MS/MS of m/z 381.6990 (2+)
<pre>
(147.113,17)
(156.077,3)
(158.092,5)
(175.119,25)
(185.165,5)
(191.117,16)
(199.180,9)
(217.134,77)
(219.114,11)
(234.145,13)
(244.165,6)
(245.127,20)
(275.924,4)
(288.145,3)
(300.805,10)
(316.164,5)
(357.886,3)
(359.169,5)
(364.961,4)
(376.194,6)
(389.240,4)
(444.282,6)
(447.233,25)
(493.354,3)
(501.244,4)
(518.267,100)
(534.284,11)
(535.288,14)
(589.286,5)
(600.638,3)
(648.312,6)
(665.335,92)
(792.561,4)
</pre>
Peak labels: 175.119 is y1, 376.194 is y3, 447.233 is y4, 518.267 is y5, 665.335 is y6, 245.127 is b2, 316.164 is b3, 501.244 is b5, 158.092 is y1-NH3, 359.169 is y3-NH3, 648.312 is y6-NH3, 217.134 is a2, 191.117 is FA-CO internal, 219.114 is FA internal
ID: PFAANSR (almost certain)
Mods: none | Chemical formula: C33H51N11O10 | Monoisotopic mass: 761.3820 Da | Share of listed intensity explained: 76% | Bonds covered: 6 of 6 | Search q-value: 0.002 | From protein: Dihydrolipoyl dehydrogenase, mitochondrial (Dld, Q6P6R2) | Protein positions: 422-428 | Organism: Rattus norvegicus | Neutral mass: 761.383 Da

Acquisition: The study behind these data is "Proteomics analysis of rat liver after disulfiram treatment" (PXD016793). Sampled organism(s): Rattus norvegicus. Recorded for this sample: strain: Sprague-Dawley; material: liver; treatment: none (standard diet alone); dose: 0 mg/kg body weight; medium: standard diet; time: 12 weeks. Digestion protease: trypsin. The instrument in this experiment was Q Exactive; ions were fragmented by HCD.